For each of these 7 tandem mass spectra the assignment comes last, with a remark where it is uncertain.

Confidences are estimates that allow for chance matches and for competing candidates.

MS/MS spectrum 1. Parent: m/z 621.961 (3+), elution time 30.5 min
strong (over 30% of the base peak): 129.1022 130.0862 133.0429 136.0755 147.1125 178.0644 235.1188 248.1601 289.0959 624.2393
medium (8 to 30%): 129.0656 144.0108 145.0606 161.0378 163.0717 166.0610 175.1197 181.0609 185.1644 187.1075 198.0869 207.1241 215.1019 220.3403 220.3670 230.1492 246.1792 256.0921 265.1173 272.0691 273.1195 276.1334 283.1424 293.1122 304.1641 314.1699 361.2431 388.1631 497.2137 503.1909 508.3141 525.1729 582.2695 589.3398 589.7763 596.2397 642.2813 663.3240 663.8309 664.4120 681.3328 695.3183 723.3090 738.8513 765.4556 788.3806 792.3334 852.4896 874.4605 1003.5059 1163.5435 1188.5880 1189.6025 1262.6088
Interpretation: C[Carbamidomethyl]QVDVVC[Carbamidomethyl]ESTGVFLTK with a sodium ion in place of a proton (+21.982 Da) (unlocalised)
Probability: 90%
Protein: Glyceraldehyde-3-phosphate dehydrogenase (PF3D7_1462800, Q8IKK7)
Ion assignments:
- a1, 133.0429
- y1-H2O, 129.1022
- y1, 147.1125
- y2, 248.1601
- b2, 289.0959
- y1-NH3, 130.0862
- y4, 508.3141
- b2-NH3, 272.0691
- y6, 664.4120
- y10, 1163.5435
- y3, 361.2431
- y8, 852.4896
- y2-H2O, 230.1492
- y10(2+), 582.2695
- y7, 765.4556
- y11, 1262.6088
- y14(2+), 788.3806
- GVF internal, 304.1641
- y13(2+), 738.8513
- b3, 388.1631
- y9, 1003.5059
- y12(2+), 681.3328
- VDV internal, 314.1699
- b4, 503.1909

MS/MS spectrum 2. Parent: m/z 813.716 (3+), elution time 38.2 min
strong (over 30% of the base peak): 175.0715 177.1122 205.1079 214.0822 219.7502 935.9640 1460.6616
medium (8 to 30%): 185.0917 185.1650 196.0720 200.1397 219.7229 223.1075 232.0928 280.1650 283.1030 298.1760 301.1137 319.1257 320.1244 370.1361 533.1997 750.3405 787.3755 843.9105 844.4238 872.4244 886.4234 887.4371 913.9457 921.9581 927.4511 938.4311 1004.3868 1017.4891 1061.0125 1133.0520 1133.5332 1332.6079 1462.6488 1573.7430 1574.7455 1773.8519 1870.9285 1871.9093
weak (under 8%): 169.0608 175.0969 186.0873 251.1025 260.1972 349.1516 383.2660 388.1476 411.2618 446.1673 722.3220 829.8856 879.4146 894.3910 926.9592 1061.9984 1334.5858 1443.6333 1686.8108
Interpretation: no confident match

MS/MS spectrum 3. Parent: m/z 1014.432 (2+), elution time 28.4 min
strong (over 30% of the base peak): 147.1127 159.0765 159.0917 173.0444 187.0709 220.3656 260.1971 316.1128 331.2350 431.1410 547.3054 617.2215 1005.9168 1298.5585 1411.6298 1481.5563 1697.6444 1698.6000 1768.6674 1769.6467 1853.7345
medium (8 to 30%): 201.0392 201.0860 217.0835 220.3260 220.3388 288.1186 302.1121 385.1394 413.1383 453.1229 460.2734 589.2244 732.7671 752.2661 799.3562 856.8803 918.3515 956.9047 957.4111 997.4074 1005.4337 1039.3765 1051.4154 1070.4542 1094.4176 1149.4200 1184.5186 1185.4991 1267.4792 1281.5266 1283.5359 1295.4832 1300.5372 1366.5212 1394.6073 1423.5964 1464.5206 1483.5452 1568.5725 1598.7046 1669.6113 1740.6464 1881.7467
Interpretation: no peptide assigned

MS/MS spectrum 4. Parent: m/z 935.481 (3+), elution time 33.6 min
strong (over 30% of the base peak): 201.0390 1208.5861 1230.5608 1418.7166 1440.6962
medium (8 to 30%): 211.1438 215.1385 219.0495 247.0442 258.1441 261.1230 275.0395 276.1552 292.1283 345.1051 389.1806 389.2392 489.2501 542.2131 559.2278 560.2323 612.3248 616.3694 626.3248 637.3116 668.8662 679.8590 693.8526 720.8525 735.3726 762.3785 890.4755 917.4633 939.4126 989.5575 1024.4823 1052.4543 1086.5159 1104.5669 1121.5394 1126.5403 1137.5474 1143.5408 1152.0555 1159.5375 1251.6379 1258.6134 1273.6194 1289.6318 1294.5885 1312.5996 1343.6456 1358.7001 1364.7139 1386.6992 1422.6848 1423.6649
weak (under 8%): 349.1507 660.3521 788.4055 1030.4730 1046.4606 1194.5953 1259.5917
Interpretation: none found

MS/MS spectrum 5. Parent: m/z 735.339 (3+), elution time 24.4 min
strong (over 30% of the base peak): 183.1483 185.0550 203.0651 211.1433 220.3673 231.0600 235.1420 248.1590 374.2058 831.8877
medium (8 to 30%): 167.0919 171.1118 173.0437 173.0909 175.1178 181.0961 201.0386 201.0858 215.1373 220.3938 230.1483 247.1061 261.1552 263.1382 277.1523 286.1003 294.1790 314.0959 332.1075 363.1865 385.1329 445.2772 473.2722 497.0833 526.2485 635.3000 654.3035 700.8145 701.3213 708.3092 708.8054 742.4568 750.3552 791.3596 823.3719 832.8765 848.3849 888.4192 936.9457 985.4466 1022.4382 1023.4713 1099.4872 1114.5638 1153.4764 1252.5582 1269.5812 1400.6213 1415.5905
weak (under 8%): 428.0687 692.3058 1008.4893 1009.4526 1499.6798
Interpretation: DDTPIYVMGINHH[Carbamidomethyl]QYDTK
Probability: 55%
Could also be: DDTPIYVMGINH[Carbamidomethyl]HQYDTK, 20%
The doubt is over which residue is modified.
Ion assignments, taking the likeliest candidate:
- PI-CO internal, 183.1483
- b2, 231.0600
- y2, 248.1590
- PI internal, 211.1433
- PIY internal, 374.2058
- y13(2+), 831.8877
- YV-CO internal, 235.1420
- a2, 203.0651
- y12(2+), 750.3552
- y10, 1269.5812
- y11, 1400.6213
- y11(2+) 13C, 701.3213
- y11(2+), 700.8145
- YV internal, 263.1382
- y6, 848.3849
- y8, 1099.4872
- IY internal, 277.1523
- y3, 363.1865
- y10-NH3, 1252.5582
- y2-H2O, 230.1483
- y3-H2O(2+), 173.0909
- b3, 332.1075
- GI internal, 171.1118
- y4, 526.2485
- y7, 985.4466
- y5, 654.3035
- PIYV internal, 473.2722
- y15(2+), 936.9457
- y14(2+), 888.4192
- b3-H2O, 314.0959
- y13-NH3(2+), 823.3719
- y10(2+), 635.3000
- y11-NH3(2+), 692.3058
- y12, 1499.6798

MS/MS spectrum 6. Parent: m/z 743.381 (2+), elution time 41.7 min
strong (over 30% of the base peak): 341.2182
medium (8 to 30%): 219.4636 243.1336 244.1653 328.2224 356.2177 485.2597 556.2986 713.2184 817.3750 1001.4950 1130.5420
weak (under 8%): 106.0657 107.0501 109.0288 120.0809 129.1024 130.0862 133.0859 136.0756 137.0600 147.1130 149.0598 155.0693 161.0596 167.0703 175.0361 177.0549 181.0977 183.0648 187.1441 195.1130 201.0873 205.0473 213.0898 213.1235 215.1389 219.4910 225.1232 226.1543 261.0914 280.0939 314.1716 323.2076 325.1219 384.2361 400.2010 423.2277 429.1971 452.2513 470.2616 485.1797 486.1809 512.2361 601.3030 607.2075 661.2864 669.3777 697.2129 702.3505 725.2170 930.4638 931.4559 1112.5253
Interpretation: [Formyl]-TLIEALDTMEPPK
Probability: 85%
PTMs: formylation on the N-terminus
Elemental formula: C65H108N14O23S
Protein: Elongation factor 1-alpha (PF3D7_1357000, Q8I0P6)
Ion assignments:
- y3, 341.2182
- b3, 356.2177
- y2, 244.1653
- b2, 243.1336
- b4, 485.2597
- b5, 556.2986
- y10, 1130.5420
- y9, 1001.4950
- a3, 328.2224
- y7, 817.3750
- a2, 215.1389
- y8, 930.4638
- y6, 702.3505
- y1, 147.1130
- y4-H2O, 452.2513
- y3-H2O, 323.2076
- y2-H2O, 226.1543
- y1-H2O, 129.1024
- y4, 470.2616
- b2-H2O, 225.1232
- b6, 669.3777
- PP internal, 195.1130
- y10-H2O, 1112.5253
- y1-NH3, 130.0862
- IEA internal, 314.1716
- y5, 601.3030
- EALD internal, 429.1971
- EA internal, 201.0873
- ME internal, 261.0914

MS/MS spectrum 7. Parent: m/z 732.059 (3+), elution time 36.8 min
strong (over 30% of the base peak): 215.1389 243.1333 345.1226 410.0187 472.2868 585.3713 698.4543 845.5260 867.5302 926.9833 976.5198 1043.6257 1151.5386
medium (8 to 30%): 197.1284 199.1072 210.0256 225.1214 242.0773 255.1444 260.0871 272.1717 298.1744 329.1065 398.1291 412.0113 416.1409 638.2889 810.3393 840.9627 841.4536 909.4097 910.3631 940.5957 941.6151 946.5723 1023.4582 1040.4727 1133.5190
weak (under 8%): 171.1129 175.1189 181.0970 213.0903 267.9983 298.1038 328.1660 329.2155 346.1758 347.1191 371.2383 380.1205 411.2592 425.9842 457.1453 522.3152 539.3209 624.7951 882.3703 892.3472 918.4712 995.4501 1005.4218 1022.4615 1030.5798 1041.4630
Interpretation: ELVGDMNELKPTFLITVPR with a sodium ion in place of a proton (+21.982 Da) (unlocalised)
Probability: 90%
Protein: Acyl-CoA synthetase (PF3D7_1238800, Q8I535)
Ion assignments:
- a2, 215.1389
- y9, 1043.6257
- y5, 585.3713
- b2, 243.1333
- b10, 1151.5386
- y17(2+), 976.5198
- y6, 698.4543
- y4, 472.2868
- y7, 845.5260
- y16(2+), 926.9833
- y8, 946.5723
- b8, 910.3631
- VP internal, 197.1284
- y2, 272.1717
- y2-NH3, 255.1444
- b10-H2O, 1133.5190
- PT internal, 199.1072
- b2-H2O, 225.1214
- TVP internal, 298.1744
- y1, 175.1189
- PT-CO internal, 171.1129
- PTF internal, 346.1758
- PTF-H2O internal, 328.1660
- y16-NH3(2+), 918.4712
- y3, 371.2383
- b9-H2O, 1005.4218
- y9(2+), 522.3152
- PT-H2O internal, 181.0970
- b11(2+), 624.7951
- b8-H2O, 892.3472
- ITVP internal, 411.2592

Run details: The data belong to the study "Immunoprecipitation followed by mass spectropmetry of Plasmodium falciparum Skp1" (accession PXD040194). Taxonomy: Plasmodium falciparum 3D7. The sample was digested using trypsin. The mass spectrometer used was Q Exactive HF, with HCD as the fragmentation method.